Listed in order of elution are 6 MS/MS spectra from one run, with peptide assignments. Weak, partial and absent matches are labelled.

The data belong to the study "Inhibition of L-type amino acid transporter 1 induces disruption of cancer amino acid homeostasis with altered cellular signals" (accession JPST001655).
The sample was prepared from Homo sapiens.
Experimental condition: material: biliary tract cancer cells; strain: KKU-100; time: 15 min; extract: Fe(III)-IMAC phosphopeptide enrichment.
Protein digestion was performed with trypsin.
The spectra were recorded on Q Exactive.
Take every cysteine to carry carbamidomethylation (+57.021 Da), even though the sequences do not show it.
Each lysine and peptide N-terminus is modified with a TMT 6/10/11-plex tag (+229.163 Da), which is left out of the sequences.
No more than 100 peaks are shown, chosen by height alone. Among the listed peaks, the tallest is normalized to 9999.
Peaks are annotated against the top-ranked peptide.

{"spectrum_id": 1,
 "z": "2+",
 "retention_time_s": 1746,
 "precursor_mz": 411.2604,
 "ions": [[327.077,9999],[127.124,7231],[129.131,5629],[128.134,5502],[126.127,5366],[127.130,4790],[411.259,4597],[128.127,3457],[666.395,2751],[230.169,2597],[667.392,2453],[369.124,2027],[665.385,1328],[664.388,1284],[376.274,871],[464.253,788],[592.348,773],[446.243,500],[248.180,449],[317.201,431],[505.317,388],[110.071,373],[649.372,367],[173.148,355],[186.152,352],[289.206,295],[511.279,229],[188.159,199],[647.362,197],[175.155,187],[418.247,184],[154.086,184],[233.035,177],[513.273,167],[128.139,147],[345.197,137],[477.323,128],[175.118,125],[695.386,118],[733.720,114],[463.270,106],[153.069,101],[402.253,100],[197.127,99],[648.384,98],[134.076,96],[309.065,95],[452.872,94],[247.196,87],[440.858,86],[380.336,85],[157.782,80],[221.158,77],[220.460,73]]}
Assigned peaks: no assignments
First choice: none found

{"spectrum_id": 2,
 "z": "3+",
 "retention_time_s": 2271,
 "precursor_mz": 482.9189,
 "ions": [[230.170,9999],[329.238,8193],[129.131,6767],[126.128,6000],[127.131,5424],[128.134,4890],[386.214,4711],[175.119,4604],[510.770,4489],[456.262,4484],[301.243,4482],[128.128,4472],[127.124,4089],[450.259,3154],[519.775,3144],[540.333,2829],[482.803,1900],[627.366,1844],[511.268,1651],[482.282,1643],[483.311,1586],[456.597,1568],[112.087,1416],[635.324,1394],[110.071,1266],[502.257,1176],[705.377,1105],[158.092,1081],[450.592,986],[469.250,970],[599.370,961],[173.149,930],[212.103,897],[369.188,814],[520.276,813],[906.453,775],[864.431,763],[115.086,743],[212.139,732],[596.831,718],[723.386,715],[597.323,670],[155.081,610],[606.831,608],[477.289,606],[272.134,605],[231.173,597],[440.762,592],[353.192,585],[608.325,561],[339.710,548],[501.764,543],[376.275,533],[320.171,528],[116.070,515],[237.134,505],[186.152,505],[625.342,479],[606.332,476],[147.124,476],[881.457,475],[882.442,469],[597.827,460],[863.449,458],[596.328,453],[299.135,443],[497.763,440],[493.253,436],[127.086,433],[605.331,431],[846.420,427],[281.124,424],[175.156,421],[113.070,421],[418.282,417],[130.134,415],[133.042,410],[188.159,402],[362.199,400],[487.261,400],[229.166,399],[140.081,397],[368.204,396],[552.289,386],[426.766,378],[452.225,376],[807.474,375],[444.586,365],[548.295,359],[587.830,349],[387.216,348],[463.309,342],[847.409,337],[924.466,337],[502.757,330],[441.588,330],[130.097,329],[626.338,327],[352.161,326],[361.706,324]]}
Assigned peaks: 112.087 -> immonium R-17; 126.128 -> reporter ion; 127.086 -> internal-PG-28; 127.124 -> reporter ion; 127.131 -> reporter ion; 128.128 -> reporter ion; 128.134 -> reporter ion; 129.131 -> reporter ion; 130.134 -> reporter ion; 155.081 -> internal-PG; 158.092 -> y1-17; 175.119 -> y1; 212.103 -> internal-PN; 230.170 -> tag ion; 231.173 -> tag ion iso1; 272.134 -> y2-17; 299.135 -> internal-PGGS; 301.243 -> a1; 329.238 -> b1; 361.706 -> y6-98(2+); 368.204 -> y3-18; 369.188 -> y3-17; 386.214 -> y3; 387.216 -> y3 iso1; 440.762 -> b7(2+); 450.259 -> parent-98(3+); 450.592 -> parent-98(3+) iso1; 469.250 -> y4-98; 510.770 -> y10-98(2+); 511.268 -> y10-98(2+) iso1; 540.333 -> b4; 552.289 -> internal-PGGSPR; 587.830 -> b10-98(2+); 599.370 -> a5; 627.366 -> b5
First choice: VPGGSPRT[+79.9663]PNR, probability 98%
Modifications: phosphorylation on T8; Cleavages seen: 6 of 10

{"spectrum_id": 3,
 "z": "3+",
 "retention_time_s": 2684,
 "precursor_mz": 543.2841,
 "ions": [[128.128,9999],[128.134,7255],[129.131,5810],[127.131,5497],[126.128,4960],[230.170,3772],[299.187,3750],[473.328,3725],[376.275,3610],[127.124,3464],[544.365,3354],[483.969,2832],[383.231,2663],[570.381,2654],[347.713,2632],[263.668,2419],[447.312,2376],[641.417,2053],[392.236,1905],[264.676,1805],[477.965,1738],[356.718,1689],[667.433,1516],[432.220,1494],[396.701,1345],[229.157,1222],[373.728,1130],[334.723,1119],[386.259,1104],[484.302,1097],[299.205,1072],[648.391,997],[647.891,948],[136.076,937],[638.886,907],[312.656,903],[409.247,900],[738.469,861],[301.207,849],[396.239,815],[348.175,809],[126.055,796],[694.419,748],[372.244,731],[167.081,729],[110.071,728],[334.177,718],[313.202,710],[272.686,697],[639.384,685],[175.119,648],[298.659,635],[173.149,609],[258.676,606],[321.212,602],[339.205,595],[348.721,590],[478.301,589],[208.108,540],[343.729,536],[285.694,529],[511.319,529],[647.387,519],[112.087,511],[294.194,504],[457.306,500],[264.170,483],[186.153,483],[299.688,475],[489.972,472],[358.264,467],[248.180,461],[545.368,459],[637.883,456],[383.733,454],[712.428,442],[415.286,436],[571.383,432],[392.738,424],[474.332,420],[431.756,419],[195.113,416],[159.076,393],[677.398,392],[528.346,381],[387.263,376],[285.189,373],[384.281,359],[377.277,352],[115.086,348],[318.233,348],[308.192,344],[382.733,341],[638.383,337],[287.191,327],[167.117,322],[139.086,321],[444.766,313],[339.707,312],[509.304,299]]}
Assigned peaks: no assignments
First choice: unknown

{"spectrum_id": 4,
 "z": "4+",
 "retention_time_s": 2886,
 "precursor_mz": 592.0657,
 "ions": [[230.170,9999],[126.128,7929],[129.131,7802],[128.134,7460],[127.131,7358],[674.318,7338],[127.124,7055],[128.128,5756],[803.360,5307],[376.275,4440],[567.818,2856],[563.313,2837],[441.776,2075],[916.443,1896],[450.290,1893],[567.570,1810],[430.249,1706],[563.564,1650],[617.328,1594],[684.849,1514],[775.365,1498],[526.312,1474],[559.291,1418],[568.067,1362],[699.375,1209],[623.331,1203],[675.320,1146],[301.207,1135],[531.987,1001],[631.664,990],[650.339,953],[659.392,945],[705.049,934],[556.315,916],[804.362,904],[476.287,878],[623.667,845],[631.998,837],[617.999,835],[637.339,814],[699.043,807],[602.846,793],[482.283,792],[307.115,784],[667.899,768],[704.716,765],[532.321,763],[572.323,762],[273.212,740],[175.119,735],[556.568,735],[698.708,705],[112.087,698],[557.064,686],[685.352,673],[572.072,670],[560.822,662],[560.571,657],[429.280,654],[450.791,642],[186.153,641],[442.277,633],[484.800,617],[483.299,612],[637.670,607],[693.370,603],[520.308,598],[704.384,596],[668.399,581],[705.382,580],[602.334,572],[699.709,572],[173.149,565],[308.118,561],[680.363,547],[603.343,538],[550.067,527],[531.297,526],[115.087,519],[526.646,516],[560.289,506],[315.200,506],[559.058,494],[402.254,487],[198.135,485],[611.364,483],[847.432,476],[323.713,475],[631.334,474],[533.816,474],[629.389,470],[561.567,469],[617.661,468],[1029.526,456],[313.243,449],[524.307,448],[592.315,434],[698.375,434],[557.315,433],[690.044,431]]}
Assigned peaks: no assignments
First choice: none found

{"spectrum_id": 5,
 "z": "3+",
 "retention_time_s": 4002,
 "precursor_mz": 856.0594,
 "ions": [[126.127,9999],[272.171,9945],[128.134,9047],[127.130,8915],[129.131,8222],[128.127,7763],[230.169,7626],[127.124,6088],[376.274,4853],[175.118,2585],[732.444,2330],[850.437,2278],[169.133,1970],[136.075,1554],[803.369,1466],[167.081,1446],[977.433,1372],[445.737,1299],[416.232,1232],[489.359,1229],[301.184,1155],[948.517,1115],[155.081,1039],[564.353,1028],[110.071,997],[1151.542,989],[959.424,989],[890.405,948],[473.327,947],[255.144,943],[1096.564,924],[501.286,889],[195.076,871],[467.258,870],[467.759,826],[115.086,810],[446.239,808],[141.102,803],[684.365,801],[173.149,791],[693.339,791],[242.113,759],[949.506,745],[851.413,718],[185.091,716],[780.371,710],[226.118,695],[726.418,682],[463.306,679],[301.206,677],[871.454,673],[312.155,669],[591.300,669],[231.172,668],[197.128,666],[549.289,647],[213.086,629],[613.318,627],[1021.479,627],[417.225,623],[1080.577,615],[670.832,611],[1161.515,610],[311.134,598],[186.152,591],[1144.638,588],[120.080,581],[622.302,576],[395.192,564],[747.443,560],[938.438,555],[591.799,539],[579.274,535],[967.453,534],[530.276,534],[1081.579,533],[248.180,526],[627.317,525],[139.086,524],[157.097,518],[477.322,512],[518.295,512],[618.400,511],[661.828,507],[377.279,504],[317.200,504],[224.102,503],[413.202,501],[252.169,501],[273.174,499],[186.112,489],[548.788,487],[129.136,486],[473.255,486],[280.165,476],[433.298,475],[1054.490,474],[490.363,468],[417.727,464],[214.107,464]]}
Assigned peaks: no assignments
First choice: no peptide assigned

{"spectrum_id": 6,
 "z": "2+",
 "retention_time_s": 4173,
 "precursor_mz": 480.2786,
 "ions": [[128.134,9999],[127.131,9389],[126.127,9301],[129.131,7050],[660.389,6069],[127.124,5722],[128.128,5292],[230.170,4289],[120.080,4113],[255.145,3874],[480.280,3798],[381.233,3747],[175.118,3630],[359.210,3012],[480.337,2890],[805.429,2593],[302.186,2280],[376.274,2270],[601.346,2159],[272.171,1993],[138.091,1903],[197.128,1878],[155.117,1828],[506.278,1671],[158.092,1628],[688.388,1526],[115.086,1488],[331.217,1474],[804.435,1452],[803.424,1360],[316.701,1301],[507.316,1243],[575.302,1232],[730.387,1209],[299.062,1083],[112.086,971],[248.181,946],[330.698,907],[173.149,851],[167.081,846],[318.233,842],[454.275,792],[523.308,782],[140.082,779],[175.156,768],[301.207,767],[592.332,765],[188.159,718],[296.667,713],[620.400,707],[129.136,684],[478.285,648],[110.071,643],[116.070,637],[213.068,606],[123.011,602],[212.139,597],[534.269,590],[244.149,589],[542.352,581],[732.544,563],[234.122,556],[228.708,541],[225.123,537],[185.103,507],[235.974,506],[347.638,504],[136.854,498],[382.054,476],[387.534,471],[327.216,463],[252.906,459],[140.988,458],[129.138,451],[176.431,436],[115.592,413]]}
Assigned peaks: no assignments
First choice: unknown